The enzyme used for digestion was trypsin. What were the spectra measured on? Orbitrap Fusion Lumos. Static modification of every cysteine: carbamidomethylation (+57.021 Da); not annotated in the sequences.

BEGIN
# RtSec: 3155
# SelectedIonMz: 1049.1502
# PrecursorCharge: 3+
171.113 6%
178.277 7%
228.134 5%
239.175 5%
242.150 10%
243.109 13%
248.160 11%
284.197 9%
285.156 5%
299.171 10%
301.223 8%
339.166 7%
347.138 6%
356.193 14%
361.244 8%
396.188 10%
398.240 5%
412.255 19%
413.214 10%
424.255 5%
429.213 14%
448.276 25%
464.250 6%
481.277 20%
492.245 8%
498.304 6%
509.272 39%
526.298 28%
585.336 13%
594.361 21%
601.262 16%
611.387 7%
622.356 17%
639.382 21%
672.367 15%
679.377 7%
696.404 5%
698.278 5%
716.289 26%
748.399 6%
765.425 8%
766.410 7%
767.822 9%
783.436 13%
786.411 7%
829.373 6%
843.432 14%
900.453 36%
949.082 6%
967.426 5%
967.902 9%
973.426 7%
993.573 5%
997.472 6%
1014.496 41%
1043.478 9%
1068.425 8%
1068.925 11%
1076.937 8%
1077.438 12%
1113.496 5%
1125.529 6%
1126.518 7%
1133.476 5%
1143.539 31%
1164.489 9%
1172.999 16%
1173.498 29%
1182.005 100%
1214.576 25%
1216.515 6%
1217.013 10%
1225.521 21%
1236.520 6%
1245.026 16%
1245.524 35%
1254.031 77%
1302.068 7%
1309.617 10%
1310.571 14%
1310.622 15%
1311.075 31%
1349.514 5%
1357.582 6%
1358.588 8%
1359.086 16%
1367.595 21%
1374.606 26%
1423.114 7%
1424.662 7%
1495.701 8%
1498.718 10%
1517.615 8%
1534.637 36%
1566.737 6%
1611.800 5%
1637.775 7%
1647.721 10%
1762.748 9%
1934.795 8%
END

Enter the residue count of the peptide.
29 residues long.

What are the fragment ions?
248.160 [y2 +TK], 361.244 [y3 +L], 448.276 [y4 +S], 585.336 [y5 +H], 672.367 [y6 +S], 786.411 [y7 +N], 843.432 [y8 +G], 900.453 [y9 +G], 1014.496 [y10 +N], 1143.539 [y11 +E], 1214.576 [y12 +A], 1374.606 [y13 +C], 1534.637 [y14 +C], 767.822 [y14(2+)], 1647.721 [y15 +I], 1762.748 [y16 +D], 1934.795 [y18 +GD], 967.902 [y18(2+)], 1076.937 [y19(2+) +W(+31.99)], 1133.476 [y20(2+) +L], 1182.005 [y21(2+) +P], 1225.521 [y22(2+) +S], 1254.031 [y23(2+) +G], 1310.571 [y24(2+) +L], 1367.595 [y25(2+) +N], 171.113 [b2 +IG], 284.197 [b3 +I], 412.255 [b4 +Q], 526.298 [b5 +N], 639.382 [b6 +L], 696.404 [b7 +G], 783.436 [b8 +S], 993.573 [b10 +PL], 1498.718 [b14], 1611.800 [b15 +I], 413.214 [y8-H2O(2+)], 997.472 [y10-NH3], 1125.529 [y11-H2O], 1126.518 [y11-NH3], 1357.582 [y13-NH3], 1517.615 [y14-NH3], 1068.425 [y19-NH3(2+)], 1172.999 [y21-H2O(2+)], 1173.498 [y21-NH3(2+)], 1216.515 [y22-H2O(2+)], 1217.013 [y22-NH3(2+)], 1245.026 [y23-H2O(2+)], 1245.524 [y23-NH3(2+)], 1302.068 [y24-NH3(2+)], 1358.588 [y25-H2O(2+)], 1359.086 [y25-NH3(2+)], 1423.114 [y26-NH3(2+)], 509.272 [b5-NH3], 622.356 [b6-NH3], 679.377 [b7-NH3], 765.425 [b8-H2O], 766.410 [b8-NH3], 498.304 [a5], 611.387 [a6], 1043.478 [parent-NH3(3+)], 228.134 [NL internal], 242.150 [IQ internal], 243.109 [QN internal], 285.156 [NLG internal], 299.171 [GIQ internal], 356.193 [IQN internal], 429.213 [PLW(+31.99) internal], 601.262 [PLW(+31.99)GD internal], 716.289 [PLW(+31.99)GDD internal], 1068.925 [y19-NH3(2+)+i], 1077.438 [y19(2+)+i], 1311.075 [y24(2+)+i]

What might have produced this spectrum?
1. IGIQNLGSPLW(+31.99)GDDICCAENGGNSHSLTK, probability 90%